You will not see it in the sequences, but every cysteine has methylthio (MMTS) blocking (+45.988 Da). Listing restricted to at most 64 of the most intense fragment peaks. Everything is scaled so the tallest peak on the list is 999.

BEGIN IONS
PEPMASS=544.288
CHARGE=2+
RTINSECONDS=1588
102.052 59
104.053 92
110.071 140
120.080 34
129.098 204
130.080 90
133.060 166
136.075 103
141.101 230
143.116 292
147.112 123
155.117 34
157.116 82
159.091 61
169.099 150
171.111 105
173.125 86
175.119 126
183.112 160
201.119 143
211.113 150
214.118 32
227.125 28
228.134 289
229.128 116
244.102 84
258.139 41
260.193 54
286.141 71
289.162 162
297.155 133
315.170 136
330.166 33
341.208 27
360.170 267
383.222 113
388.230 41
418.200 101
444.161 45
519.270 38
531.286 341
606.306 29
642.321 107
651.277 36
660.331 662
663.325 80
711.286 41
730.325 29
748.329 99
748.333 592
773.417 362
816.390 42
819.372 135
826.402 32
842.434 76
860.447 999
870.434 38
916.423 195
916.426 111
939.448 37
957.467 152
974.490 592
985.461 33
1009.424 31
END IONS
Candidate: INSLELENR (highly likely, 90%)
Mods: none
Explained intensity: 46%
Backbone bonds with an ion: 8 of 8
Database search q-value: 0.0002
Peak assignments: 860.447 -> y7, 660.331 -> y5, 974.490 -> y8, 773.417 -> y6, 531.286 -> y4, 228.134 -> b2, 289.162 -> y2, 957.467 -> y8-NH3, 315.170 -> b3, 297.155 -> b3-H2O, 175.119 -> y1, 642.321 -> y5-H2O, 418.200 -> y3, 842.434 -> y7-H2O, 330.166 -> int(SLE)

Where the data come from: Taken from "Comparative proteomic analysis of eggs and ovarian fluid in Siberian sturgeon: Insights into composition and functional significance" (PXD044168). Biological source: Acipenser baerii. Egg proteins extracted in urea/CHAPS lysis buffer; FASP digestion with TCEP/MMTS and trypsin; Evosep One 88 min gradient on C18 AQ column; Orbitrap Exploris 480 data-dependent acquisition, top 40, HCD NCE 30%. Peptides were generated by digestion with trypsin. Acquisition instrument: Orbitrap Exploris 480.